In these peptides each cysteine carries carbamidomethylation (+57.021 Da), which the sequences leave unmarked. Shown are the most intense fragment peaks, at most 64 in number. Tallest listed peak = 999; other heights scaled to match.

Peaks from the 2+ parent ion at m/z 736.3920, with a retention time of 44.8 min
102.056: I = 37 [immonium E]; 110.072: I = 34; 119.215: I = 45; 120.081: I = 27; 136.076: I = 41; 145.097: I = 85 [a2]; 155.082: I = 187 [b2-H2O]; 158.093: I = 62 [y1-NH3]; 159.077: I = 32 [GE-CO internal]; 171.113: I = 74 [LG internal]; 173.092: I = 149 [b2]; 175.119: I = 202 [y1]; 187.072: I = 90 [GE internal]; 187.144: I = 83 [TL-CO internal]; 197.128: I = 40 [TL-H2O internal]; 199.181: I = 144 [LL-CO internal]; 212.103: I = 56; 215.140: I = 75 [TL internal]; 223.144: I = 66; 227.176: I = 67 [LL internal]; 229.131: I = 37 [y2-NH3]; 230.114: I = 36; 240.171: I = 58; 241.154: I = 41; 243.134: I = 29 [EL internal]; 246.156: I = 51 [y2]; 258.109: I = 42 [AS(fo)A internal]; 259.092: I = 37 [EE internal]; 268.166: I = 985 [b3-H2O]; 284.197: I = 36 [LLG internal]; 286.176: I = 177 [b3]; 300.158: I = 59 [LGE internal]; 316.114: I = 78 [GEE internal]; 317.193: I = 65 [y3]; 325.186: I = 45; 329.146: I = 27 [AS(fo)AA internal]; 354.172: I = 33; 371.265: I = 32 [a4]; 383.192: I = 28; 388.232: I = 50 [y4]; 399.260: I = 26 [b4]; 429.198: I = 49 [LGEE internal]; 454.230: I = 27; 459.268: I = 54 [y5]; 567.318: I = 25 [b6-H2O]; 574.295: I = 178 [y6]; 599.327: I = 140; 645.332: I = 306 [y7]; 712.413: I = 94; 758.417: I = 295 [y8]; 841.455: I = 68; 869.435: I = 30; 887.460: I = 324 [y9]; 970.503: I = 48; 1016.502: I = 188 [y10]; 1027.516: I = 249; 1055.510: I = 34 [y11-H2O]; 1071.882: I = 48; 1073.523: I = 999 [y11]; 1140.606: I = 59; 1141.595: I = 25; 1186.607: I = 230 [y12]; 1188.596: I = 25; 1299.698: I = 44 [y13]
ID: ATLLGEELAS(fo)AAAAR (prob. 90%)
Mass error: +1.1 ppm
Explained intensity: 81%
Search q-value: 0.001
Protein: Calcium-binding and coiled-coil domain-containing protein 1 (CALCOCO1, Q9P1Z2)
Protein's organism: Homo sapiens
Precursor neutral mass: 1470.769 Da
Residues the ladder does not order: A1-T2

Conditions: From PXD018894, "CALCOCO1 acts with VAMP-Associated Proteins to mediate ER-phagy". Sample organism: Homo sapiens. The sample: strain: Flp-In T-REx HEK293; material: cell lysate; genotype: stable expression of EGFP-CALCOCO1; treatment: bait: EGFP-CALCOCO1; extract: GFP immunoprecipitate. Proteolysis was carried out with trypsin. Instrument and fragmentation method: Q Exactive, HCD.